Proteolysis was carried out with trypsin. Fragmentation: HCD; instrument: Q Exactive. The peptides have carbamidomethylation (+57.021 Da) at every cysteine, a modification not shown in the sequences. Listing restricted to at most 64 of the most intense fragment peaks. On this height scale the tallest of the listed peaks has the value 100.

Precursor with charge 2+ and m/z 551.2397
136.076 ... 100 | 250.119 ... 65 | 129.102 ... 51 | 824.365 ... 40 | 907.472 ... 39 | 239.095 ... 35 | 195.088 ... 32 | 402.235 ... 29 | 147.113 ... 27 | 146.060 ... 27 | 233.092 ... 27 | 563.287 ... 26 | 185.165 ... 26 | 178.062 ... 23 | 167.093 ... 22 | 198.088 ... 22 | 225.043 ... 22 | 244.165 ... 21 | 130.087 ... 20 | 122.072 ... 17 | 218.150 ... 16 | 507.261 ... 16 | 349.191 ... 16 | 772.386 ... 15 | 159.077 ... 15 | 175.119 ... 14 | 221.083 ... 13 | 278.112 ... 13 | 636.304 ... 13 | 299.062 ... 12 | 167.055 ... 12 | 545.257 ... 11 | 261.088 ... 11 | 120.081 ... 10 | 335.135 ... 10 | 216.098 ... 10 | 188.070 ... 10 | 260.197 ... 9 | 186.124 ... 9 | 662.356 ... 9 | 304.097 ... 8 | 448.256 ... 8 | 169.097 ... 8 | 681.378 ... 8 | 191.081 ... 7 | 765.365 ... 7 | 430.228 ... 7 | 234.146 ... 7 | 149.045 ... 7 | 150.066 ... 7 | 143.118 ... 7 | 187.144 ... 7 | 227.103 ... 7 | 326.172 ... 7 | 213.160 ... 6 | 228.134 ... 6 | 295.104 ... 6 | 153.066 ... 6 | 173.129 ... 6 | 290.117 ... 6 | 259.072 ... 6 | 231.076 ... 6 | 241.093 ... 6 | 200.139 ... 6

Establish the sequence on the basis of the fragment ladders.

The precursor at m/z 551.2397 with charge 2+ has a neutral mass of 1100.465 Da.

y series, read from the C-terminus, starting from water plus a proton (19.018):
y1 147.113: +128.095 = K
y2 218.150: +71.037 = A
y3 349.191: +131.041 = M
y5 507.261: +158.070 = perhaps A + S, or G + T (order unknown)
y6 636.304: +129.043 = E
y8 824.365: +188.061 = perhaps G + M, or S + T (order unknown)
Between the last y ion and the whole peptide (MH+): 277.11 = perhaps N + Y (order unknown)

b series read N-terminus first; origin at a proton (1.007):
b2 278.112: +277.105 = perhaps N + Y (order unknown)
b3 335.135: +57.023 = G

Across the two ladders, b 335.135 to the complement of y 636.304: 131.04 = M

What the steps support is [277.105]GME[158.070]MAK; they leave the rest open.

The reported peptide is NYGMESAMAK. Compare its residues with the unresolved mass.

277.105 = NY (calculated 277.106)
158.070 = SA (calculated 158.069)
The whole peptide comes to 1100.463 Da, against 1100.465 measured.

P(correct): 99%
Marked peaks:
* 129.102 = y1-H2O
* 130.087 = y1-NH3
* 136.076 = Y immonium
* 147.113 = y1
* 200.139 = y2-H2O
* 218.150 = y2
* 250.119 = a2
* 261.088 = b2-NH3
* 278.112 = b2
* 290.117 = int(SAM)
* 335.135 = b3
* 349.191 = y3
* 507.261 = y5
* 636.304 = y6
* 824.365 = y8